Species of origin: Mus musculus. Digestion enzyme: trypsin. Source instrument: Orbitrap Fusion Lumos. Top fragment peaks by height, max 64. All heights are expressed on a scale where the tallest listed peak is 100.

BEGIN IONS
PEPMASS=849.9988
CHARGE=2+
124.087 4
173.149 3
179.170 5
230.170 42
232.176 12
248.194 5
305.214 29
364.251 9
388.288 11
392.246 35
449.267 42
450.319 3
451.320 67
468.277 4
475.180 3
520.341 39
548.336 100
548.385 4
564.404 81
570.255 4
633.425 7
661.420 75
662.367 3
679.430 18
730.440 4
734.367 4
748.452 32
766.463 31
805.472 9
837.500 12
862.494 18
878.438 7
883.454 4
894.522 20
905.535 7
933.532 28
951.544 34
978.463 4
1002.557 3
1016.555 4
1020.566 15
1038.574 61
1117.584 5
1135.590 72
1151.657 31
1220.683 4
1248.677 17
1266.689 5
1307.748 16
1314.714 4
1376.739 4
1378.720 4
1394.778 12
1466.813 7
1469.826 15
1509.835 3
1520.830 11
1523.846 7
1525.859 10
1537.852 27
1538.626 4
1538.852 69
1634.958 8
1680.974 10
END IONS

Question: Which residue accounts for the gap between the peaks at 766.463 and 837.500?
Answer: A difference of 71.037 is observed; it matches alanine (A), residue mass 71.037.

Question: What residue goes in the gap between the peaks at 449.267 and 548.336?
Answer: The gap comes to 99.069. The residue that fits is valine (V), residue mass 99.068.

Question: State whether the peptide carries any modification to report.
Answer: Yes, the peptide bears a TMTpro tag on the N-terminus and a TMTpro tag on K12.

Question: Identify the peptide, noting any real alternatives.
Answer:
- [+304.2071]-SGVISGGASDLK[+304.2071] (0.99)

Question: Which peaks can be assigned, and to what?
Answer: 305.21: cleaved tag | 364.25: a1 | 392.25: b1 | 449.27: b2 | 451.32: y1 | 520.34: a3 | 548.34: b3 | 564.40: y2 | 633.43: a4 | 661.42: b4 | 679.43: y3 | 730.44: b5-H2O | 748.45: b5 | 766.46: y4 | 805.47: b6 | 837.50: y5 | 862.49: b7 | 894.52: y6 | 905.54: a8 | 933.53: b8 | 951.54: y7 | 1002.56: b9-H2O | 1020.57: b9 | 1038.57: y8 | 1117.58: b10-H2O | 1135.59: b10 | 1151.66: y9 | 1220.68: a11 | 1248.68: b11 | 1307.75: y11

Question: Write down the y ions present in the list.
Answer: y1, y2, y3, y4, y5, y6, y7, y8, y9 and y11.

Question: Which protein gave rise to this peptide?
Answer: Structural maintenance of chromosomes protein 1A (Smc1a, Q9CU62), residues 649 to 660.

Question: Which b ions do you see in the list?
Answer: b1, b2, b3, b4, b5, b6, b7, b8, b9, b10 and b11.